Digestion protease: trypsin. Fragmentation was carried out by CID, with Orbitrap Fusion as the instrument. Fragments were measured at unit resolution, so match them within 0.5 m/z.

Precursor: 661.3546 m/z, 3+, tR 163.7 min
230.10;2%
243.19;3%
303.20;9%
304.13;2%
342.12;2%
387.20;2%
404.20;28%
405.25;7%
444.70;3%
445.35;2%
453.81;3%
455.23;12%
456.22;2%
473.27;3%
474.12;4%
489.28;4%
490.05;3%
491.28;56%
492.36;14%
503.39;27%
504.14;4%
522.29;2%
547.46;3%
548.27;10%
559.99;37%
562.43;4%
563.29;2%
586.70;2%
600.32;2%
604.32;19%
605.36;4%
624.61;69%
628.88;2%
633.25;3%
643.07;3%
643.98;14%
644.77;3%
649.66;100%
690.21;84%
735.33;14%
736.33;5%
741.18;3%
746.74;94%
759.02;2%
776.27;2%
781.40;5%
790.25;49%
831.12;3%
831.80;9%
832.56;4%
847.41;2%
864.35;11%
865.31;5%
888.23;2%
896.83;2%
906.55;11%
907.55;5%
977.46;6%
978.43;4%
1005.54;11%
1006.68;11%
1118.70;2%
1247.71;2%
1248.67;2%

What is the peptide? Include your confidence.
[TMT6plex]-LEEASFVIEMLSTQR (99%)

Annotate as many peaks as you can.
[(303.20, "y(2)"), (404.20, "y(3)"), (491.28, "y(4)"), (604.32, "y(5)"), (735.33, "y(6)"), (864.35, "y(7)"), (977.46, "y(8)"), (489.28, "y(8)^2"), (906.55, "b(6)"), (1005.54, "b(7)"), (503.39, "b(7)^2"), (1118.70, "b(8)"), (559.99, "b(8)^2"), (1247.71, "b(9)"), (624.61, "b(9)^2"), (690.21, "b(10)^2"), (746.74, "b(11)^2"), (790.25, "b(12)^2"), (473.27, "y(4)-H2O"), (474.12, "y(4)-NH3"), (455.23, "b(2)-NH3"), (405.25, "y(3) isotope"), (456.22, "b(2)-NH3 isotope"), (492.36, "y(4) isotope"), (605.36, "y(5) isotope"), (736.33, "y(6) isotope"), (865.31, "y(7) isotope"), (907.55, "b(6) isotope"), (978.43, "y(8) isotope")]